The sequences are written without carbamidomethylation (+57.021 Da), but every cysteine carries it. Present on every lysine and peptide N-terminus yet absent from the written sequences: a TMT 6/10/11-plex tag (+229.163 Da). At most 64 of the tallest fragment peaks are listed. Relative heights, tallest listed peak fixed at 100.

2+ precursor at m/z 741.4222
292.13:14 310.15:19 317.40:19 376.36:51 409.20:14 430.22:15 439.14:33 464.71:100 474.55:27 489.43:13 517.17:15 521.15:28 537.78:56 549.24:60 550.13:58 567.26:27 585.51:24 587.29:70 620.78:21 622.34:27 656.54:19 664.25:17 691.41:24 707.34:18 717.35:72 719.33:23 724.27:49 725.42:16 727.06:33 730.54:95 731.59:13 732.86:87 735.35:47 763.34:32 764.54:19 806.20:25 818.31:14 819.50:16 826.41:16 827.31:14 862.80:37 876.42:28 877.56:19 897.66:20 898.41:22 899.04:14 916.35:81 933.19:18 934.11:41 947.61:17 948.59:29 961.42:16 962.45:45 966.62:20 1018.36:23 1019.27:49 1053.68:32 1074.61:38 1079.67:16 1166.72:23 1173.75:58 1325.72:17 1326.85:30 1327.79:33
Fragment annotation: y7 = 719.33, y8 +V = 818.31, b1 +S = 317.40, b2 +L = 430.22, b4 +SF = 664.25, b5 +V = 763.34, b6 +L = 876.42, b7 +A = 947.61, y9-NH3 = 948.59, a3 = 489.43, b3 or y5-H2O = 517.17, precursor-H2O 2+ = 732.86, b6 iso1 = 877.56
Matches:
  SLSFVLAMAASR (confidence 0.90)
Modifications: only the fixed ones | Calculated mass: 1480.8275 Da | Error: +1.6 ppm | Backbone bonds with an ion: 6 of 11 | Source protein: Uridine kinase (PAPYR_9417, A0ABQ8UFN3) | Residues: 103-114 | Species: Paratrimastix pyriformis | Measured neutral mass: 1480.830 Da | Order not fixed by the main ion series: S3-F4, M8-R12

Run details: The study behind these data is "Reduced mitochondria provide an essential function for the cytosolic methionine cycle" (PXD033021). In terms of species, the sample is from Paratrimastix pyriformis. Sample conditions: material: cells; tmt channels: differential centrifugation subcellular fractions (LOPIT). Protease for the digest: trypsin. Fragmentation by CID; spectra measured on Orbitrap Fusion. The fragment scans are low resolution (about ±0.5 m/z).